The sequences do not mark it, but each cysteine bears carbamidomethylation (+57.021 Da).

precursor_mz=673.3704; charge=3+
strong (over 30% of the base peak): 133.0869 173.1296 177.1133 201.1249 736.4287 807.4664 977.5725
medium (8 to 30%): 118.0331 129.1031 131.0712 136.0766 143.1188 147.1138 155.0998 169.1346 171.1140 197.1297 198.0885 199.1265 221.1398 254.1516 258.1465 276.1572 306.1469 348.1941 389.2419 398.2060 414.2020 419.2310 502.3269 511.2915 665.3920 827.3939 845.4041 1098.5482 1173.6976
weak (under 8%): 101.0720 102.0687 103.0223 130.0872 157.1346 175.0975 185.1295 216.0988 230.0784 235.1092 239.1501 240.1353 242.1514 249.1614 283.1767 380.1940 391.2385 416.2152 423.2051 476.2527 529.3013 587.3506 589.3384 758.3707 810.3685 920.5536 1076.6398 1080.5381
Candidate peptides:
1. TVGSALNDSPVGLAAYILEK [near certain]
Cleavages seen: 16 of 19
Source protein: Epoxide hydrolase 1 (EPHX1, P07099)
Ions assigned: 173.1296 -> a(2), 807.4664 -> y(7), 977.5725 -> y(9), 736.4287 -> y(6), 201.1249 -> b(2), 389.2419 -> y(3), 169.1346 -> PV-CO internal, 665.3920 -> y(5), 827.3939 -> b(9)-H2O, 258.1465 -> b(3), 136.0766 -> immonium Y, 147.1138 -> y(1), 276.1572 -> y(2), 502.3269 -> y(4), 143.1188 -> GL-CO internal, 254.1516 -> PVG internal, 197.1297 -> PV internal, 845.4041 -> b(9), 398.2060 -> b(5)-H2O, 1173.6976 -> y(11), 306.1469 -> AAY internal, 419.2310 -> LAAY internal, 129.1031 -> y(1)-H2O, 348.1941 -> AYI internal, 171.1140 -> GL internal, 511.2915 -> b(6)-H2O, 198.0885 -> GSA-H2O internal, 1098.5482 -> b(12), 414.2020 -> ALND internal, 920.5536 -> y(8), 587.3506 -> y(11)++, 230.0784 -> ND internal, 1076.6398 -> y(10), 130.0872 -> y(1)-NH3, 758.3707 -> b(8), 235.1092 -> AY internal, 157.1346 -> AL-CO internal, 529.3013 -> b(6), 185.1295 -> AL internal, 242.1514 -> GLA internal, 240.1353 -> b(3)-H2O, 216.0988 -> GSA internal, 1080.5381 -> b(12)-H2O, 416.2152 -> b(5)

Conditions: Sample from Homo sapiens. Experimental condition: method: Q Exactive, LC-MS/MS. Fragmentation: HCD.